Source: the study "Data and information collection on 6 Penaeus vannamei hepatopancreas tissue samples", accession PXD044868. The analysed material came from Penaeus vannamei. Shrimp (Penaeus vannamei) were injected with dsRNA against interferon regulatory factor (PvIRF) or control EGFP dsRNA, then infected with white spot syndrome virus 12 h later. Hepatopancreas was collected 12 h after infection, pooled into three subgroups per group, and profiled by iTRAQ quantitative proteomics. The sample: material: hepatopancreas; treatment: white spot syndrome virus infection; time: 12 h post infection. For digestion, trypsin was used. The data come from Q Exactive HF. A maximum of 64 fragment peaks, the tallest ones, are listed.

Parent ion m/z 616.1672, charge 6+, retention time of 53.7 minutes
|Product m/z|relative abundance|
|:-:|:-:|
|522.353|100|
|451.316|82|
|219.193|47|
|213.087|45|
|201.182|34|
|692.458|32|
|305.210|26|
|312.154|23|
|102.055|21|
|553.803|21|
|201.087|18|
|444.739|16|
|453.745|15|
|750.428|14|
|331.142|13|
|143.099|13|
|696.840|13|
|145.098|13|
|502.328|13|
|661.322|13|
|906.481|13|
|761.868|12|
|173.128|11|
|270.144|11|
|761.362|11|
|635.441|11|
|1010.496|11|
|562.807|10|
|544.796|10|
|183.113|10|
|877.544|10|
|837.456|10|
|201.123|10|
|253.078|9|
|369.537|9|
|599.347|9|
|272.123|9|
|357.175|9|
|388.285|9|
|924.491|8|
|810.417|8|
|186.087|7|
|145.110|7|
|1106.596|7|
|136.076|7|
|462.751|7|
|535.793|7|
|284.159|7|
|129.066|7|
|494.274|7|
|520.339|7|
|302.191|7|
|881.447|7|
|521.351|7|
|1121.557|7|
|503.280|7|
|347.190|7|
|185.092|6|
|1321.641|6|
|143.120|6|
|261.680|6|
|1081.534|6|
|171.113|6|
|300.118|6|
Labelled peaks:
| m/z | ion |
|---|---|
| 451.316 | y1 +K(+304.21) |
| 522.353 | y2 +A |
| 261.680 | y2++ |
| 635.441 | y3 +L |
| 692.458 | y4 +G |
| 877.544 | y7 +GGA |
| 520.339 | b2 +(+304.21)-KS |
| 750.428 | b4 +TE |
| 837.456 | b5 +S |
| 924.491 | b6 +S |
| 462.751 | b6++ |
| 562.807 | b8++ +VT |
| 502.328 | b2-H2O |
| 302.191 | b3-H2O++ |
| 906.481 | b6-H2O |
| 453.745 | b6-H2O++ |
| 503.280 | b7-H2O++ |
| 1106.596 | b8-H2O |
| 553.803 | b8-H2O++ |
| 129.066 | int AG |
| 171.113 | int GL |
| 173.128 | int VT-CO |
| 183.113 | int VT-H2O |
| 185.092 | int PS |
| 186.087 | int AGG |
| 201.087 | int AE |
| 201.123 | int VT |
| 213.087 | int PD |
| 272.123 | int AEA |
| 284.159 | int VPS |
| 312.154 | int VPD |
| 102.055 | immonium E |
| 305.210 | tag ion |
Candidate: (+304.21)-KSTESSVTVPDVPSIHDLFAEAEAGGAGLAK(+304.21) (fair); K(+304.21)STESSVTVPDVPSIHDLFAEAEAGGAGLAK(+304.21) (speculative)